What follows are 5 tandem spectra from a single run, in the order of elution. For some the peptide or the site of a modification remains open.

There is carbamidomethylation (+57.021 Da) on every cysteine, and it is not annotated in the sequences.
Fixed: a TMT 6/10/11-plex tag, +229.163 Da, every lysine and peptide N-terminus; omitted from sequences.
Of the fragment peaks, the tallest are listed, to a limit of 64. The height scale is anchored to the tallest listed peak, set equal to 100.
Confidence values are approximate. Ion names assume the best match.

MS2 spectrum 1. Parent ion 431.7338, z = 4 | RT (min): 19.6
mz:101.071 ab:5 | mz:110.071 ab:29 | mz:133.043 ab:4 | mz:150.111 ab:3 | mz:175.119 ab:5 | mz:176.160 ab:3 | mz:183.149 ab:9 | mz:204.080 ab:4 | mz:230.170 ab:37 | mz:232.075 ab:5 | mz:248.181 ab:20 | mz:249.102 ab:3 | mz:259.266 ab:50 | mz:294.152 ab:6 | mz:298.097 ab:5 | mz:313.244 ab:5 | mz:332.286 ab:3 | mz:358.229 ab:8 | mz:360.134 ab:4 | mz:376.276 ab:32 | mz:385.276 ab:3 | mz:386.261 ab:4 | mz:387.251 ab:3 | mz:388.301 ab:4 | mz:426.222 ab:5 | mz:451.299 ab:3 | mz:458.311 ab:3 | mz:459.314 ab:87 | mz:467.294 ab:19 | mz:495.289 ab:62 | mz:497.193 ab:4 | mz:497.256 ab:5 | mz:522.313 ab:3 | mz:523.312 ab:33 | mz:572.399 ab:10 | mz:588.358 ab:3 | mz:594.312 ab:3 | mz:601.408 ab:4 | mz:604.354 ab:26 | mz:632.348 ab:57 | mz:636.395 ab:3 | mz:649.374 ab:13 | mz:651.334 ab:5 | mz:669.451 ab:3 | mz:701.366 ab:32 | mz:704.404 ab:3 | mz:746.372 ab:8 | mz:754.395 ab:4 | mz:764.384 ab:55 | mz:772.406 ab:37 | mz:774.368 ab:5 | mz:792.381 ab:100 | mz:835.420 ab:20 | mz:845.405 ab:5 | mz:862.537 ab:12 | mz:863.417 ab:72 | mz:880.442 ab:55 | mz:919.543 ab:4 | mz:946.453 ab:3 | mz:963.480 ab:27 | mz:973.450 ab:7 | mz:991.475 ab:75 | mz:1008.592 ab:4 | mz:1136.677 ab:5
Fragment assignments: 376.276 = y1 +K | 523.312 = y2 +M[Oxidation] | 636.395 = y3 +L | 358.229 = b2 +AG | 495.289 = b3 +H | 632.348 = b4 +H | 792.381 = b5 +C | 863.417 = b6 +A | 991.475 = b7 +Q | 459.314 = y2-CH4SO | 572.399 = y3-CH4SO | 669.451 = y4-CH4SO | 774.368 = b5-H2O | 845.405 = b6-H2O | 467.294 = a3 | 604.354 = a4 | 764.384 = a5 | 835.420 = a6 | 963.480 = a7 | 204.080 = internal-CA-CO | 232.075 = internal-CA | 298.097 = internal-HC | 360.134 = internal-CAQ | 497.193 = internal-HCAQ | 101.071 = Q immonium | 110.071 = H immonium | 133.043 = C(cam) immonium | 230.170 = tag ion
Best candidate: AGHHCAQPLM[Oxidation]K (99%)
PTMs: oxidation on M10 | Molecular formula: C68[13C]8H124N20[15N]2O19S2 | Monoisotopic mass: 1722.9064 Da | Bonds covered: 9 of 10 | From protein: Cysteine desulfurase SufS (sufS, O32164) | Residues: 357-367

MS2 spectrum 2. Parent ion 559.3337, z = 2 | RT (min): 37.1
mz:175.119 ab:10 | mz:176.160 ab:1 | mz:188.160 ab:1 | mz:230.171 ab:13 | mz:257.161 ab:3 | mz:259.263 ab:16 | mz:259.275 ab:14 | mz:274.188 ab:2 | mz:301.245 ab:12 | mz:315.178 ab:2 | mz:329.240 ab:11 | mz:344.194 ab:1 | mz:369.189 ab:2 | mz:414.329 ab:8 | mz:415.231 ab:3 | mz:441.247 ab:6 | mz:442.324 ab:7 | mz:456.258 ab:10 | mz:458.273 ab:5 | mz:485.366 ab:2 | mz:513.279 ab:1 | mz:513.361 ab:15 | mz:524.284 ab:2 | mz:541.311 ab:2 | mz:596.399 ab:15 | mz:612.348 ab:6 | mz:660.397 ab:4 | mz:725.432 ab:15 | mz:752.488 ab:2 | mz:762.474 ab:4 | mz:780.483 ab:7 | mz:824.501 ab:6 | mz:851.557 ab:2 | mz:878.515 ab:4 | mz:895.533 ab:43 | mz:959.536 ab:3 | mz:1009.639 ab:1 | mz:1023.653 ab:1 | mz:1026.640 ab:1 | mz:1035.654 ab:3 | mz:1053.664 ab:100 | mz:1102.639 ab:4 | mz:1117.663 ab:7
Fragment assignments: 175.119 = y1 +R | 274.188 = y2 +V | 458.273 = y4 +PS | 329.240 = b1 +V | 442.324 = b2 +I | 513.361 = b3 +A | 660.397 = b4 +M[Oxidation] | 257.161 = y2-NH3 | 344.194 = y3-NH3 | 441.247 = y4-NH3 | 541.311 = y5-CH4SO | 612.348 = y6-CH4SO | 725.432 = y7-CH4SO | 596.399 = b4-CH4SO | 780.483 = b6-CH4SO | 301.245 = a1 | 414.329 = a2 | 485.366 = a3 | 1117.663 = prec | 230.171 = tag ion
Best candidate: VIAM[Oxidation]PSVR (99%)
PTMs: oxidation on M4 | Molecular formula: C46[13C]4H89N12[15N]O13S | Monoisotopic mass: 1116.6528 Da | Bonds covered: 6 of 7 | From protein: Dihydrolipoyllysine-residue acetyltransferase component of pyruvate dehydrogenase complex (pdhC, P21883) | Residues: 140-147

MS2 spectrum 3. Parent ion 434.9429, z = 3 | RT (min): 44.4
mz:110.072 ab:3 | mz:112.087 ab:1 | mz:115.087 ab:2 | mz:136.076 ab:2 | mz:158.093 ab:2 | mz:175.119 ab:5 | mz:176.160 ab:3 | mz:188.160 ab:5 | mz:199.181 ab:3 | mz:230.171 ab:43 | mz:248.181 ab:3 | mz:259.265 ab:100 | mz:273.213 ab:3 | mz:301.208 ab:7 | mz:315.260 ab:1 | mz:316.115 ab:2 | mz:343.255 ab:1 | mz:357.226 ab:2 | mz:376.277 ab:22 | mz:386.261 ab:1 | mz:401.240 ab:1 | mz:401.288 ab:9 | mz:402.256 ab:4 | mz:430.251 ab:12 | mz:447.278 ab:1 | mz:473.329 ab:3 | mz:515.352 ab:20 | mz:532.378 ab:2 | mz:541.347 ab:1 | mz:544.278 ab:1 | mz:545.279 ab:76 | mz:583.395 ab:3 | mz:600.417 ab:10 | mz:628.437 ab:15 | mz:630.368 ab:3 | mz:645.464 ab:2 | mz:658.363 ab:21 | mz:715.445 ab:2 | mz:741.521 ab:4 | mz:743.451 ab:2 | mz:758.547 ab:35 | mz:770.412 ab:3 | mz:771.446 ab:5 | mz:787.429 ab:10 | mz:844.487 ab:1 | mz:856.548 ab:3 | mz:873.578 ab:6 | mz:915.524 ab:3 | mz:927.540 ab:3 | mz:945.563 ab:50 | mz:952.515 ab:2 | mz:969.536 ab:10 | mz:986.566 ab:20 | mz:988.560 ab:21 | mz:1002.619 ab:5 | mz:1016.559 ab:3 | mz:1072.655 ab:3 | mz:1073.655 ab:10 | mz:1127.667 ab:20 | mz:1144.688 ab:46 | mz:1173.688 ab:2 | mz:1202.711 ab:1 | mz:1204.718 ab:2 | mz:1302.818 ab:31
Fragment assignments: 376.277 = y1 +K | 532.378 = y2 +R | 645.464 = y3 +L | 758.547 = y4 +L | 873.578 = y5 +D | 1002.619 = y6 +E | 301.208 = b1 +A | 430.251 = b2 +E | 545.279 = b3 +D | 658.363 = b4 +L | 771.446 = b5 +L | 927.540 = b6 +R | 515.352 = y2-NH3 | 628.437 = y3-NH3 | 741.521 = y4-NH3 | 856.548 = y5-NH3 | 273.213 = a1 | 402.256 = a2 | 630.368 = a4 | 743.451 = a5 | 1302.818 = prec | 112.087 = R-NH3 immonium | 230.171 = tag ion
Best candidate: AEDLLRK (55%); alternatively AEDLIKR (40%)

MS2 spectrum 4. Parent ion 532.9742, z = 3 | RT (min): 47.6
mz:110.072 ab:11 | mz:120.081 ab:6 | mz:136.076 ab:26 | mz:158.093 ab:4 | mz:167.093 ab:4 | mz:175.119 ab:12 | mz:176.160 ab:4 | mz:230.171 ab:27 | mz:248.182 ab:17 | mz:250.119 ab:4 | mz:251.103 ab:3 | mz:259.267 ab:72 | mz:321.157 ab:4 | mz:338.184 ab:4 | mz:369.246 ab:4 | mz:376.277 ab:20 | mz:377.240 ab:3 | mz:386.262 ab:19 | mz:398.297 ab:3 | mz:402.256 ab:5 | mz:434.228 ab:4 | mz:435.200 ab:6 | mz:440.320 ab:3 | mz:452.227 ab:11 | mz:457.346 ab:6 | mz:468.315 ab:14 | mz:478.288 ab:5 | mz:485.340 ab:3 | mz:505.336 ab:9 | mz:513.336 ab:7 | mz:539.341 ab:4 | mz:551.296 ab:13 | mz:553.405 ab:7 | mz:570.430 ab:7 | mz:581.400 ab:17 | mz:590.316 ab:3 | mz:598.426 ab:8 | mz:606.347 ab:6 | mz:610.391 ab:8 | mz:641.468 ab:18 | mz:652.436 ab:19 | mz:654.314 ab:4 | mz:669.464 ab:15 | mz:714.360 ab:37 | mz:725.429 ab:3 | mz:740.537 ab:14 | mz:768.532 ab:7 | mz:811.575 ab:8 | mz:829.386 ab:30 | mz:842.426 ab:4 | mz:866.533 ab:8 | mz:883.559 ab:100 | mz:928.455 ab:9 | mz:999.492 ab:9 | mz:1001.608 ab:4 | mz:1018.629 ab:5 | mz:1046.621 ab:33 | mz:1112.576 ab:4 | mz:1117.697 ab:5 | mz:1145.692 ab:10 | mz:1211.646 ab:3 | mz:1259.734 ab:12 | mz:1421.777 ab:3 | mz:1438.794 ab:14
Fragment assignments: 175.119 = y1 +R | 338.184 = y2 +Y | 452.227 = y3 +N | 551.296 = y4 +V | 714.360 = y5 +Y | 829.386 = y6 +D | 928.455 = y7 +V | 999.492 = y8 +A | 1112.576 = y9 +I | 1211.646 = y10 +V | 485.340 = b2 +RV | 598.426 = b3 +I | 669.464 = b4 +A | 768.532 = b5 +V | 883.559 = b6 +D | 1046.621 = b7 +Y | 1145.692 = b8 +V | 1259.734 = b9 +N | 158.093 = y1-NH3 | 321.157 = y2-NH3 | 435.200 = y3-NH3 | 468.315 = b2-NH3 | 581.400 = b3-NH3 | 652.436 = b4-NH3 | 866.533 = b6-NH3 | 457.346 = a2 | 570.430 = a3 | 641.468 = a4 | 740.537 = a5 | 1018.629 = a7 | 1117.697 = a8 | 136.076 = Y immonium | 230.171 = tag ion
Best candidate: RVIAVDYVNYR (99%)
PTMs: only the fixed ones | Molecular formula: C70[13C]4H118N19[15N]O19 | Monoisotopic mass: 1595.8987 Da | Bonds covered: 10 of 10 | From protein: Uncharacterized zinc-type alcohol dehydrogenase-like protein AdhB (adhB, O06012) | Residues: 205-215

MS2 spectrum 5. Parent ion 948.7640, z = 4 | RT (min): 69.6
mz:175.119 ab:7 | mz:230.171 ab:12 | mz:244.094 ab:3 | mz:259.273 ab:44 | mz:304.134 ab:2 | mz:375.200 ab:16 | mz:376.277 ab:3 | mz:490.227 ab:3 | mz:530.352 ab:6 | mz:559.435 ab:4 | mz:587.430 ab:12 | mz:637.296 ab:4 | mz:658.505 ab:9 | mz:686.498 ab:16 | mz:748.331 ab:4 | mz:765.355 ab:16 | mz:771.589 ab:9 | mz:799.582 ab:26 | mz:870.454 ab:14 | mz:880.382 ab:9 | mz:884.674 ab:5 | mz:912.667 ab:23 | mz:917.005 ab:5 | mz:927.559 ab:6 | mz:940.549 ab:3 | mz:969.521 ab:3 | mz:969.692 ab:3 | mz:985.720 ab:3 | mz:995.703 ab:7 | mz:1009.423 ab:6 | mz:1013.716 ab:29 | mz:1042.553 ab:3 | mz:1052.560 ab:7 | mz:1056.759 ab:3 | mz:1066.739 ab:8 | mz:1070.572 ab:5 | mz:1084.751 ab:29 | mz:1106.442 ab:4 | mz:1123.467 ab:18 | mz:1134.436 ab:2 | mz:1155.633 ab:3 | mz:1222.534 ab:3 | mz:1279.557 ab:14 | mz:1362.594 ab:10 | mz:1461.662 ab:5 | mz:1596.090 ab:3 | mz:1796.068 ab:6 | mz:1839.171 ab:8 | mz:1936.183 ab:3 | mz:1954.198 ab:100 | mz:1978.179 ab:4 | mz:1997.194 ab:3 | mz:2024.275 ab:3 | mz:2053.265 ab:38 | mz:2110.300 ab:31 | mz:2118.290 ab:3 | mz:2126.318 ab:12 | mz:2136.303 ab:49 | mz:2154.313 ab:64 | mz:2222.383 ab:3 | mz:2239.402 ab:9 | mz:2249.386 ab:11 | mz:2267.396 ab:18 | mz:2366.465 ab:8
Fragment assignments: 175.119 = y1 +R | 375.200 = y3 +AE | 490.227 = y4 +D | 637.296 = y5 +F | 765.355 = y6 +Q | 880.382 = y7 +D | 1009.423 = y8 +E | 1123.467 = y9 +N | 1222.534 = y10 +V | 1279.557 = y11 +G | 587.430 = b1 +K | 686.498 = b2 +V | 799.582 = b3 +I | 912.667 = b4 +L | 1013.716 = b5 +T | 1084.751 = b6 +A | 1596.090 = b9 +PGK | 1839.171 = b11 +NE | 1954.198 = b12 +D | 2053.265 = b13 +V | 2154.313 = b14 +T | 2267.396 = b15 +I | 2366.465 = b16 +V | 748.331 = y6-NH3 | 1106.442 = y9-NH3 | 1362.594 = y12-CH4SO | 1461.662 = y13-CH4SO | 995.703 = b5-H2O | 1066.739 = b6-H2O | 1936.183 = b12-H2O | 2136.303 = b14-H2O | 2249.386 = b15-H2O | 559.435 = a1 | 658.505 = a2 | 771.589 = a3 | 884.674 = a4 | 985.720 = a5 | 1056.759 = a6 | 2126.318 = a14 | 2239.402 = a15 | 244.094 = internal-NE | 304.134 = internal-VM[Oxidation]G | 870.454 = internal-PGKNED | 230.171 = tag ion
Best candidate: KVILTAPGKNEDVTIVM[Oxidation]GVNEDQFDAER (99%)
PTMs: oxidation on M17 | Molecular formula: C157[13C]12H278N39[15N]3O53S | Monoisotopic mass: 3791.0384 Da | Bonds covered: 23 of 27 | From protein: Glyceraldehyde-3-phosphate dehydrogenase 2 (gapB, O34425) | Residues: 116-143

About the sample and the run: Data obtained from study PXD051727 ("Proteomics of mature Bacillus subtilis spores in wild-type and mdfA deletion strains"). The origin of the sample is Bacillus subtilis PY79. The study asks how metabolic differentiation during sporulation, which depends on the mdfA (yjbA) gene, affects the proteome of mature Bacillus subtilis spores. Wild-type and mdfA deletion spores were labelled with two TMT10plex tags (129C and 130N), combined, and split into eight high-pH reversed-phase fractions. Recorded for this sample: strain: PY79; material: mature spores; extract: high pH reversed-phase peptide fraction; fraction: 5. The proteins had been digested by trypsin. Instrument: Orbitrap Fusion.